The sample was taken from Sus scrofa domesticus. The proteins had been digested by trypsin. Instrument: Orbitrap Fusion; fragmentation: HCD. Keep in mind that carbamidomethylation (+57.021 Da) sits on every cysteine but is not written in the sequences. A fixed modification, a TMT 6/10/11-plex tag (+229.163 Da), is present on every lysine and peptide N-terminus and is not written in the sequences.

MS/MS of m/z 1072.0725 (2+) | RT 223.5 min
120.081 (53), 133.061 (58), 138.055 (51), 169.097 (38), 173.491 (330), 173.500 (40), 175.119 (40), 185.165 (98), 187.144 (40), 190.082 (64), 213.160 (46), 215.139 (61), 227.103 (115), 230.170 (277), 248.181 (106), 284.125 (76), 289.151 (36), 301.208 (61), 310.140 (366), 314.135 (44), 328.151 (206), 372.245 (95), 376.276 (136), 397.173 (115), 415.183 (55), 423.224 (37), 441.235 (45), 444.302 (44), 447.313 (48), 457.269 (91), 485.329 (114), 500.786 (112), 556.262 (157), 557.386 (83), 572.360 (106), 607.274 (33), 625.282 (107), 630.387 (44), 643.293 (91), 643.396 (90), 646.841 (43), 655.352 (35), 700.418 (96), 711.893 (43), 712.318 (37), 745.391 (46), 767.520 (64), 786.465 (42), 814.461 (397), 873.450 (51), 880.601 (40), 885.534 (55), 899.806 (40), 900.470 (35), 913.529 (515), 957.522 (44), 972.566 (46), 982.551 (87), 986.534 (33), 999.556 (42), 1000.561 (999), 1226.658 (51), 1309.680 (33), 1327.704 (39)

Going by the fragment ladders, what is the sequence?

Taking the precursor at m/z 1072.0725 with its charge of 2+, we get a neutral mass of 2142.130 Da.

y ladder (C-terminus first), start = water + proton (19.018):
y1 133.061: +114.043 = N
y2 190.082: +57.021 = G
y3 289.151: +99.069 = V
The last y ion falls 1853.99 short of MH+, which corresponds to an unassigned stretch

b ladder as read from the N-terminus, with a proton (1.007) as the base:
b1 301.208: +300.201 = A with the terminal +229.16
b2 372.245: +71.037 = A
b3 485.329: +113.084 = L/I
b4 572.360: +87.031 = S
b5 643.396: +71.036 = A
b6 700.418: +57.022 = G
b7 814.461: +114.043 = N
b8 913.529: +99.068 = V
b9 1000.561: +87.032 = S
b11 1226.658: +226.097 = possibly E + P (order not shown)
b12 1327.704: +101.046 = T

The complement of y 289.151 lies 527.29 from b 1327.704: an unassigned stretch

These steps get as far as AALSAGNVS(226.097 Da)T(527.29 Da)VGN, leaving the gaps open. Leu and Ile weigh the same, so both are written L.

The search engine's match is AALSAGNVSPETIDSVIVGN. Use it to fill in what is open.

PE weighs 226.095, for the gap of 226.097.
IDSVI weighs 527.296, for the gap of 527.29.
Peptide mass: 2142.137 Da (calculated).

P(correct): 99%
Assigned peaks: y1 at 133.061 | int VI-CO at 185.165 | int TI-CO at 187.144 | y2 at 190.082 | int VI at 213.160 | int TI at 215.139 | int PE at 227.103 | intact tag at 230.170 | y3 at 289.151 | b1 at 301.208 | int PET-H2O at 310.140 | int SPE at 314.135 | int PET at 328.151 | b2 at 372.245 | int SPET at 415.183 | int PETI at 441.235 | b3 at 485.329 | int PETID at 556.262 | b4 at 572.360 | int PETIDS at 643.293 | b5 at 643.396 | b6 at 700.418 | a7 at 786.465 | b7 at 814.461 | a8 at 885.534 | y9-NH3 at 900.470 | b8 at 913.529 | a9 at 972.566 | b9-H2O at 982.551 | b9 at 1000.561 | b11 at 1226.658 | b12 at 1327.704